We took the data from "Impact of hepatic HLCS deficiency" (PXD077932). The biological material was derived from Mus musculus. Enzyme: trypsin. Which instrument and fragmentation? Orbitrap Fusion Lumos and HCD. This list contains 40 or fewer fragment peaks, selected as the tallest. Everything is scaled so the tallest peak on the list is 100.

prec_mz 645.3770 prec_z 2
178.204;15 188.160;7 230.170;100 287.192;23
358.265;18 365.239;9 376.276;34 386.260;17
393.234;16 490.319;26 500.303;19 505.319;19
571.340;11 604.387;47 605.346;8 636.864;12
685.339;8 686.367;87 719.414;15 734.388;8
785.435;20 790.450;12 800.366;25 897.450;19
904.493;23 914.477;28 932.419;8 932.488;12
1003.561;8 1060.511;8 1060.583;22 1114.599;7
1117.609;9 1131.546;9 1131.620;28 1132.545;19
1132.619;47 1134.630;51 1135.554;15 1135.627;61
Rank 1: [TMT6plex]-GVNADVEK[TMT6plex] (secure)
Precursor mass error: +0.1 ppm
Share of listed intensity explained: 55%
Backbone bonds with an ion: 7 of 7
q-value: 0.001
Source protein: DnaJ homolog subfamily C member 3 (Dnajc3, Q91YW3)
Measured neutral mass: 1288.739 Da
Stretches of unproven order: none
Assignments:
- y1, 376.28
- y2, 505.32
- y3, 604.39
- y4, 719.41
- y5, 790.45
- y6, 904.49
- y7, 1003.56
- b1, 287.19
- b2, 386.26
- b3, 500.30
- b4, 571.34
- b5, 686.37
- b6, 785.44
- b7, 914.48
- b7-NH3, 897.45
- a2, 358.27
- precursor-NH3^2, 636.86
- whole tag, 230.17